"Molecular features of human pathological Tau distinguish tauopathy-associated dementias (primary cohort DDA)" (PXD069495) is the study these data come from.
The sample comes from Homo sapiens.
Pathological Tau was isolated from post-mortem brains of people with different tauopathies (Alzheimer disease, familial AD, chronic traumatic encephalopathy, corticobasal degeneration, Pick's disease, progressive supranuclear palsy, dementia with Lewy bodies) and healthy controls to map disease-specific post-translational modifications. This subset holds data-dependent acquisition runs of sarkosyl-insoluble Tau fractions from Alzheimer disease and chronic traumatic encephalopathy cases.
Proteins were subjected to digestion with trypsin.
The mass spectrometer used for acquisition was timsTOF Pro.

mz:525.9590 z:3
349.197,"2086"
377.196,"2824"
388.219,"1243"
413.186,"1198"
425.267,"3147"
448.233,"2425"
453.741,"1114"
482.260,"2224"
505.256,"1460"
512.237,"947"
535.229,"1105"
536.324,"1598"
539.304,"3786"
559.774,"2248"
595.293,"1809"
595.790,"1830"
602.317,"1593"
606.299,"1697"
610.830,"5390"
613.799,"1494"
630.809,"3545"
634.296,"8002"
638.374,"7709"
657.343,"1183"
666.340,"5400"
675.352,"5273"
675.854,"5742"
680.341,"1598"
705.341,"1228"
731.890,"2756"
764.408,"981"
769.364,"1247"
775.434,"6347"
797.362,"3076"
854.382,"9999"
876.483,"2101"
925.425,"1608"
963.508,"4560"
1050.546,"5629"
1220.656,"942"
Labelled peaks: 388.219 -> y6(2+); 425.267 -> y3; 482.260 -> y8(2+); 539.304 -> y4; 602.317 -> y11-NH3(2+); 610.830 -> y11(2+); 638.374 -> y5; 666.340 -> y12-H2O(2+); 675.352 -> y12(2+); 675.854 -> y12(2+)+i; 731.890 -> y13(2+); 775.434 -> y6; 876.483 -> y7; 963.508 -> y8; 1050.546 -> y9; 1220.656 -> y11
Peptide call: LLEGISSTHVNHLR
Conf.: secure, 99%
Molecular formula: C68H114N22O21
Calculated monoisotopic mass: 1574.8529 Da
Precursor mass error: +1.4 ppm
Intensity explained: 53%
Bonds covered: 10 of 13
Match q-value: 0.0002
From protein: Endophilin-B2 (SH3GLB2, Q9NR46)
Protein positions: 238-251
Taxon: Homo sapiens